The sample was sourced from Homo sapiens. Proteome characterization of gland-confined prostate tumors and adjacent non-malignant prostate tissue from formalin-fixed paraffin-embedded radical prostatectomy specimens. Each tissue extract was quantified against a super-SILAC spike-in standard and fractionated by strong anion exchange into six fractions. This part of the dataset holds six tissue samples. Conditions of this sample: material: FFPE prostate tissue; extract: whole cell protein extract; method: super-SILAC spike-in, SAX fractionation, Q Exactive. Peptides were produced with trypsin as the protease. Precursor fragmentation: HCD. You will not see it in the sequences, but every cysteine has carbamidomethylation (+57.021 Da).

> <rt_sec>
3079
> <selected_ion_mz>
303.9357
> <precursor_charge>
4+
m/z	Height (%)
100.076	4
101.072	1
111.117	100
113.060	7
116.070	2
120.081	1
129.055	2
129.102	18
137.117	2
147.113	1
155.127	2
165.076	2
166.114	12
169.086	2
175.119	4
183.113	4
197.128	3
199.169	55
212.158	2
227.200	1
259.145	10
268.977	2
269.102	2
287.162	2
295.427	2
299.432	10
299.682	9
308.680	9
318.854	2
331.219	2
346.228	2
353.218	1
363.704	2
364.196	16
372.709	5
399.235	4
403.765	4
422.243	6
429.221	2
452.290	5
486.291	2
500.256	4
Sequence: QLKVQVADRR
Conf.: 99%
Error: +3.2 ppm; Cleavages seen: 7 of 9; From protein: Phosphoacetylglucosamine mutase (PGM3, O95394); Order not shown by the fragments: Q1-L2, A7-D8
Explained peaks: a1 = 101.072, y2^2 = 166.114, y1 = 175.119, y4^2 = 259.145, prec-H2O^4 = 299.432, prec-NH3^4 = 299.682, y5^2 = 308.680, y2 = 331.219, b3-NH3 = 353.218, y6-H2O^2 = 363.704, y6-NH3^2 = 364.196, y6^2 = 372.709, y7^2 = 422.243, y3-NH3 = 429.221, b4-NH3 = 452.290, y8^2 = 486.291, y4-NH3 = 500.256